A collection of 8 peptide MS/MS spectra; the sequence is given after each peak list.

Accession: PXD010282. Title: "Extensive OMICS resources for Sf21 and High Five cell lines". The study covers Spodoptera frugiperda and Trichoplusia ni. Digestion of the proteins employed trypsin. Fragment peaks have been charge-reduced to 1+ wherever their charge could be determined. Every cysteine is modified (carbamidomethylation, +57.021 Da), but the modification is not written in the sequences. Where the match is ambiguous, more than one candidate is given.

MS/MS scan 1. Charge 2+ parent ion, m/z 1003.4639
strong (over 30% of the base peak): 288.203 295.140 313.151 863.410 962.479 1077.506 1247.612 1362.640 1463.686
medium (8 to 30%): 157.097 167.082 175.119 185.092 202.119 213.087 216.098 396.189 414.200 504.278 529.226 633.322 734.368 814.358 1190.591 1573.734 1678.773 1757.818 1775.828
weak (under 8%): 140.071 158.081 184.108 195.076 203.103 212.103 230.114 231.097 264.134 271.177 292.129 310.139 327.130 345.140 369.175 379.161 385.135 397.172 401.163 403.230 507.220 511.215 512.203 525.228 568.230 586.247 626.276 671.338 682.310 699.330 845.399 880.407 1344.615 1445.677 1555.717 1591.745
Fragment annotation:
- 175.119: y1
- 288.203: y2
- 403.230: y3
- 504.278: y4
- 633.322: y5
- 734.368: y6
- 863.410: y7
- 962.479: y8
- 1077.506: y9
- 1190.591: y10
- 1247.612: y11
- 1362.640: y12
- 1463.686: y13
- 1591.745: y14
- 1678.773: y15
- 1775.828: y16
- 231.097: b2
- 271.177: y2-NH3
- 845.399: y7-H2O
- 1445.677: y13-H2O
- 1573.734: y14-H2O
- 1757.818: y16-H2O
- 213.087: b2-H2O
- 310.139: b3-H2O
- 397.172: b4-H2O
- 525.228: b5-H2O
- 626.276: b6-H2O
- 203.103: a2
- 157.097: internal PS-CO
- 167.082: internal PS-H2O
- 185.092: internal PS
- 202.119: internal QT-CO
- 212.103: internal QT-H2O
- 216.098: internal SQ
- 230.114: internal QT
- 295.140: internal PSQ-H2O
- 313.151: internal PSQ
- 327.130: internal QTD-H2O
- 345.140: internal QTD
- 414.200: internal TPSQ
- 529.226: internal PSQTD
- 586.247: internal PSQTDG
Assignment: ETPSQTDGLDVETETDLR (firm)
Elemental formula: C81H132N22O37; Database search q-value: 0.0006; Residues whose order the peaks leave open: E1-T2

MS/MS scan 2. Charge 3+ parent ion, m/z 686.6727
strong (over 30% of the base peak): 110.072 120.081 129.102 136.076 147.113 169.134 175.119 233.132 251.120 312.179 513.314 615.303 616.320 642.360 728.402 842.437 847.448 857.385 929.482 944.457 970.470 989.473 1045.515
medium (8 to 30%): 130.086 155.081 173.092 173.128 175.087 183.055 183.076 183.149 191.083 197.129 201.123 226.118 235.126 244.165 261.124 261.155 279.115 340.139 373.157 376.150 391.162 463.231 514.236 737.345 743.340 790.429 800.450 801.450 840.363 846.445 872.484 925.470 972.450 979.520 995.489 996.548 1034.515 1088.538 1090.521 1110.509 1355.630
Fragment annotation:
- 175.119: y1
- 312.179: y2
- 514.236: y4
- 743.340: y6
- 857.385: y7
- 970.470: y8
- 615.303: b5
- 728.402: b6
- 842.437: b7
- 989.473: b8
- 1088.538: b9
- 840.363: y7-NH3
- 925.470: b8-CH4SO
- 972.450: b8-NH3
- 110.072: immonium H
Assignment: TRLEDLNM[Oxidation]VLNQTSDHR (firm)
Elemental formula: C83H140N28O31S; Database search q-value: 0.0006; Residues whose order the peaks leave open: T1-D5, Q12-T13, S14-D15

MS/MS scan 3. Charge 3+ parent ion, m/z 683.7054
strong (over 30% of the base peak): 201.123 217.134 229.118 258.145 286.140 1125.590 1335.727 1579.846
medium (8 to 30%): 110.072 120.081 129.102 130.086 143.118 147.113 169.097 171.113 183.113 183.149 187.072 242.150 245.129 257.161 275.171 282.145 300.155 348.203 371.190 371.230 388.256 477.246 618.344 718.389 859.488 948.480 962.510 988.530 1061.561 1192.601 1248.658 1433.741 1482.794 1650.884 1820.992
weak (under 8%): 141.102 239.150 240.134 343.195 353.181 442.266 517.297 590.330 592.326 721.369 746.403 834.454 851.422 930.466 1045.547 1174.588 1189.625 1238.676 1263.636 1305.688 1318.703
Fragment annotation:
- 147.113: y1
- 275.171: y2
- 388.256: y3
- 517.297: y4
- 618.344: y5
- 746.403: y6
- 859.488: y7
- 988.530: y8
- 1125.590: y9
- 1238.676: y10
- 1335.727: y11
- 1482.794: y12
- 1579.846: y13
- 1650.884: y14
- 1820.992: y16
- 229.118: b2
- 286.140: b3
- 129.102: y1-H2O
- 130.086: y1-NH3
- 257.161: y2-H2O
- 371.230: y3-NH3
- 1318.703: y11-NH3
- 201.123: a2
- 258.145: a3
- 141.102: internal AP-CO
- 143.118: internal GL-CO
- 169.097: internal AP
- 171.113: internal GL
- 187.072: internal EG
- 217.134: internal PF-CO
- 242.150: internal LQ
- 245.129: internal PF
- 282.145: internal EGL-H2O
- 300.155: internal EGL
- 343.195: internal LQT
- 348.203: internal PLH
- 353.181: internal ELQ-H2O
- 371.190: internal ELQ
- 477.246: internal PLHE
- 590.330: internal PLHEL
- 592.326: internal PFPLH
- 718.389: internal PLHELQ
- 721.369: internal PFPLHE
- 110.072: immonium H
- 120.081: immonium F
Assignment: VEGLAPFPLHELQTELQK (firm)
Elemental formula: C94H149N23O28; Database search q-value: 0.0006; Residues whose order the peaks leave open: V1-E2

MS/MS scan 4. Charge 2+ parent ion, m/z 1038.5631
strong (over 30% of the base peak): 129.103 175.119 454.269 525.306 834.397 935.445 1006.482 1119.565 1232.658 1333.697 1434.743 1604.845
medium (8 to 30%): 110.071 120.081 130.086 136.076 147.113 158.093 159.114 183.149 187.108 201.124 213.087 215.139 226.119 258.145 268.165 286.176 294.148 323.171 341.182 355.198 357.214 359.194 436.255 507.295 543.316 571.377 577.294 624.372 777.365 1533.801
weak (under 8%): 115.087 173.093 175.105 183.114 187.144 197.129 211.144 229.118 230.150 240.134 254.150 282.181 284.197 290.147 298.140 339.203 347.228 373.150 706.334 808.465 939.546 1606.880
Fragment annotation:
- 175.119: y1
- 290.147: y2
- 577.294: y5
- 706.334: y6
- 834.397: y8
- 935.445: y9
- 1006.482: y10
- 1119.565: y11
- 1232.658: y12
- 1333.697: y13
- 1434.743: y14
- 1533.801: y15
- 1604.845: y16
- 187.108: b2
- 258.145: b3
- 359.194: b4
- 543.316: b6
- 158.093: y1-NH3
- 240.134: b3-H2O
- 341.182: b4-H2O
- 454.269: b5-H2O
- 525.306: b6-H2O
- 624.372: b7-H2O
- 939.546: b10-H2O
- 159.114: a2
- 230.150: a3
- 173.093: internal AT
- 183.114: internal VT-H2O
- 187.144: internal TL-CO
- 197.129: internal TL-H2O
- 201.124: internal VT
- 215.139: internal TL
- 229.118: internal ID
- 268.165: internal ATL-H2O
- 284.197: internal LAV
- 286.176: internal ATL
- 357.214: internal ATLA
Assignment: SVATLAVTTLLATGAESSIDR (firm)
Elemental formula: C88H154N24O33; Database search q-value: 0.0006; Residues whose order the peaks leave open: S1-V2, G14-A15, S17-I19

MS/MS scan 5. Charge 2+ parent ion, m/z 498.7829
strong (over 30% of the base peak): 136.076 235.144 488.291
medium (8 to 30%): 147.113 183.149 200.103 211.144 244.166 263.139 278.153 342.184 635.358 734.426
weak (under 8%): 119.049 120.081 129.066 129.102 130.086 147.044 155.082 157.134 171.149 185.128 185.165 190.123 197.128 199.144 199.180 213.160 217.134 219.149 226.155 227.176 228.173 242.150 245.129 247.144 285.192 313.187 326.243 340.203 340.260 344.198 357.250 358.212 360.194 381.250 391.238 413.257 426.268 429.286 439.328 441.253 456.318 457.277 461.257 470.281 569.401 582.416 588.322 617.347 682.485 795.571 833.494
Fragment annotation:
- 147.113: y1
- 278.153: y2
- 391.238: y3
- 488.291: y4
- 635.358: y5
- 734.426: y6
- 833.494: y7
- 263.139: b2
- 129.102: y1-H2O
- 130.086: y1-NH3
- 470.281: y4-H2O
- 245.129: b2-H2O
- 344.198: b3-H2O
- 588.322: b5-H2O
- 235.144: a2
- 171.149: internal VV-CO
- 183.149: internal PL-CO
- 199.144: internal VV
- 211.144: internal PL
- 219.149: internal VF-CO
- 247.144: internal VF
- 342.184: internal PLM
- 358.212: internal FPL
- 120.081: immonium F
- 136.076: immonium Y
Assignment: YVVFPLMK (firm)
Elemental formula: C50H77N9O10S; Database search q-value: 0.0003; Residues whose order the peaks leave open: none

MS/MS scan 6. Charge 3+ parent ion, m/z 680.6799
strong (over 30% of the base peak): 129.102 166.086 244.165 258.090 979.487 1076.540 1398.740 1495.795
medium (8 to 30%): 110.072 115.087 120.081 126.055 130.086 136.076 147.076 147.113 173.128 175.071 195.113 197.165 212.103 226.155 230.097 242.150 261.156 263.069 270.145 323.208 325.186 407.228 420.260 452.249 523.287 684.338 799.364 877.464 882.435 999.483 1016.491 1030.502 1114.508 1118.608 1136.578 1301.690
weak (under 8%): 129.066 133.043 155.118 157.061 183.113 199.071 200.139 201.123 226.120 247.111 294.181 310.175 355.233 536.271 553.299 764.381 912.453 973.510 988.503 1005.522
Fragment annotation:
- 147.113: y1
- 261.156: y2
- 523.287: y4
- 882.435: y7
- 979.487: y8
- 1076.540: y9
- 1301.690: y11
- 1398.740: y12
- 1495.795: y13
- 175.071: b2
- 129.102: y1-H2O
- 130.086: y1-NH3
- 157.061: b2-H2O
- 270.145: b3-H2O
- 147.076: a2
- 323.208: internal PPK
- 420.260: internal PPPK
- 120.081: immonium F
- 133.043: immonium C(cam)
- 136.076: immonium Y
Assignment: SSLPCPPPKPPPFDYVNK (firm)
Elemental formula: C95H142N22O26S; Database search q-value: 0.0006; Residues whose order the peaks leave open: L3-C5, P8-K9, P12-D14, Y15-V16

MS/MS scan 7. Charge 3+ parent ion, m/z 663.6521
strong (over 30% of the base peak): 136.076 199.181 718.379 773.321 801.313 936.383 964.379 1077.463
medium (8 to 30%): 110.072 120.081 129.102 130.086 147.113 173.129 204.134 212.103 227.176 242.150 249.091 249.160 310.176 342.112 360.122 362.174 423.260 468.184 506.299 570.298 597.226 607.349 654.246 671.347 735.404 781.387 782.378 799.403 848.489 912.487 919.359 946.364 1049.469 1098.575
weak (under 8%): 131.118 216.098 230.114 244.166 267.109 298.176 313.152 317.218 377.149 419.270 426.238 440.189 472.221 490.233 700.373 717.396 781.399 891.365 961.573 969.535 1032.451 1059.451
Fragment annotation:
- 147.113: y1
- 310.176: y2
- 423.260: y3
- 570.298: y4
- 671.347: y5
- 799.403: y6
- 912.487: y7
- 216.098: b2
- 468.184: b4
- 597.226: b5
- 654.246: b6
- 801.313: b7
- 964.379: b8
- 1077.463: b9
- 129.102: y1-H2O
- 130.086: y1-NH3
- 506.299: y4-CH4SO
- 607.349: y5-CH4SO
- 735.404: y6-CH4SO
- 781.387: y6-H2O
- 782.378: y6-NH3
- 848.489: y7-CH4SO
- 961.573: y8-CH4SO
- 946.364: b8-H2O
- 1059.451: b9-H2O
- 440.189: a4
- 773.321: a7
- 936.383: a8
- 1049.469: a9
- 199.181: internal LI-CO
- 212.103: internal QT-H2O
- 227.176: internal LI
- 230.114: internal QT
- 242.150: internal IQ
- 249.091: internal TM[Oxidation]
- 267.109: internal HE
- 362.174: internal TM[Oxidation]L
- 377.149: internal QTM[Oxidation]
- 490.233: internal IQTM[Oxidation]
- 110.072: immonium H
- 120.081: immonium F
- 136.076: immonium Y
Assignment: TNDHEGFYLIQTM[Oxidation]LYK (firm)
Elemental formula: C90H133N21O28S; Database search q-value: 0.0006; Residues whose order the peaks leave open: T1-N2, D3-H4

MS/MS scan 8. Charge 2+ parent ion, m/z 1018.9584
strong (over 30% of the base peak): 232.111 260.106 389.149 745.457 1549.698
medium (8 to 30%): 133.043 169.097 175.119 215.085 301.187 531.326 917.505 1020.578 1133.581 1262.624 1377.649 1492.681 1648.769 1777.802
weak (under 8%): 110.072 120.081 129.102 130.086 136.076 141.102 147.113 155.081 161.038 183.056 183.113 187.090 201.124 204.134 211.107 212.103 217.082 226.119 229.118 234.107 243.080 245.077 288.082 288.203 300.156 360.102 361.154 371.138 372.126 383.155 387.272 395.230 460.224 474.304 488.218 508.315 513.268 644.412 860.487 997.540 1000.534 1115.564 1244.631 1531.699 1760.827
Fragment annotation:
- 175.119: y1
- 288.203: y2
- 387.272: y3
- 474.304: y4
- 531.326: y5
- 644.412: y6
- 745.457: y7
- 860.487: y8
- 917.505: y9
- 1133.581: y11
- 1262.624: y12
- 1377.649: y13
- 1492.681: y14
- 1549.698: y15
- 1648.769: y16
- 1777.802: y17
- 260.106: b2
- 389.149: b3
- 488.218: b4
- 1000.534: y10-H2O
- 1115.564: y11-H2O
- 1531.699: y15-H2O
- 371.138: b3-H2O
- 133.043: a1
- 232.111: a2
- 361.154: a3
- 460.224: a4
- 201.124: internal VE-CO
- 211.107: internal VE-H2O
- 217.082: internal DT
- 229.118: internal VE
- 245.077: internal DE
- 288.082: internal GDD
- 360.102: internal DDE
Assignment: CVEVGDDEDTGDTIGSVIR (firm)
Elemental formula: C81H133N23O36S; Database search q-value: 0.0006; Residues whose order the peaks leave open: C1-V2, D9-T10